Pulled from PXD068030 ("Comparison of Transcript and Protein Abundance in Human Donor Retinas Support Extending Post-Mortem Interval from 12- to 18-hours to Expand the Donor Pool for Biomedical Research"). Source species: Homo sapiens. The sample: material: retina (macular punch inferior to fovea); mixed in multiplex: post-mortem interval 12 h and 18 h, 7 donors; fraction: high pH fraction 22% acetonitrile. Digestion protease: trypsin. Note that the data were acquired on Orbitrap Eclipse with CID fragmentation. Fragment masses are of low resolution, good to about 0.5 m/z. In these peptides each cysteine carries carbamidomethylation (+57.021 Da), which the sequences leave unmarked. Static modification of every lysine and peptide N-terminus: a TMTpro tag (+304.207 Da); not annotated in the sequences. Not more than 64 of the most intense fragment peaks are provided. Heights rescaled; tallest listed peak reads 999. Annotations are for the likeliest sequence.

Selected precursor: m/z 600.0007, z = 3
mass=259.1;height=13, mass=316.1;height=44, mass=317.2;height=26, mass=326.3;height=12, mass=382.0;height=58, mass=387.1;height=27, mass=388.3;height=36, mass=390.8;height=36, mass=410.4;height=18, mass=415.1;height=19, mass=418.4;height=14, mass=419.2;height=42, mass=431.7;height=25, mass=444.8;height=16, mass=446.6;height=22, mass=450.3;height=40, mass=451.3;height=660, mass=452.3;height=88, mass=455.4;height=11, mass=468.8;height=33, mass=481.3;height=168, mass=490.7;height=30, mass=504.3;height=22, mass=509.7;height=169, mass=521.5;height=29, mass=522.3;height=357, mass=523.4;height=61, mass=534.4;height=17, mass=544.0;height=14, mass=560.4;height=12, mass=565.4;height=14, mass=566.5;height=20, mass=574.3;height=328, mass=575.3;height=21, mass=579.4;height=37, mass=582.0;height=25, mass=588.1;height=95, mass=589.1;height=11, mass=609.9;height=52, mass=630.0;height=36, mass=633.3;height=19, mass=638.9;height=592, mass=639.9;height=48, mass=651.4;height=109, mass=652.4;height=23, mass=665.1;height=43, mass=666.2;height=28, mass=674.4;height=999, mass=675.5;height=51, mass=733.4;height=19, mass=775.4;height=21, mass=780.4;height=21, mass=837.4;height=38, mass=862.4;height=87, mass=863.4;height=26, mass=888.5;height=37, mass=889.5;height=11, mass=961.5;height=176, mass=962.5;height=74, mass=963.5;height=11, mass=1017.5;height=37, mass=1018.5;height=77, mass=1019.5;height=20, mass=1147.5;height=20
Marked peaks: 451.3 -> y1 | 522.3 -> y2 | 651.4 -> y3 | 780.4 -> y4 | 390.8 -> y4 2+ | 837.4 -> y5 | 419.2 -> y5 2+ | 468.8 -> y6 2+ | 733.4 -> b3 | 862.4 -> b4 | 961.5 -> b5 | 481.3 -> b5 2+ | 1018.5 -> b6 | 509.7 -> b6 2+ | 1147.5 -> b7 | 574.3 -> b7 2+ | 638.9 -> b8 2+ | 674.4 -> b9 2+ | 504.3 -> y2-H2O | 452.3 -> y1 M+1 | 523.4 -> y2 M+1 | 652.4 -> y3 M+1 | 863.4 -> b4 M+1 | 962.5 -> b5 M+1 | 1019.5 -> b6 M+1
Candidate peptides:
1. LWEEVGEEAK, confident
PTMs: only the fixed ones
Formula: C69[13C]14H130N14[15N]4O25
Calculated monoisotopic mass: 1796.9806 Da
Error: -0.2 ppm
Intensity explained: 79%
Source protein: Cyclic nucleotide-gated channel beta-1 (CNGB1, Q14028)
Location: 405-414
Organism: Homo sapiens
Measured neutral mass: 1796.980 Da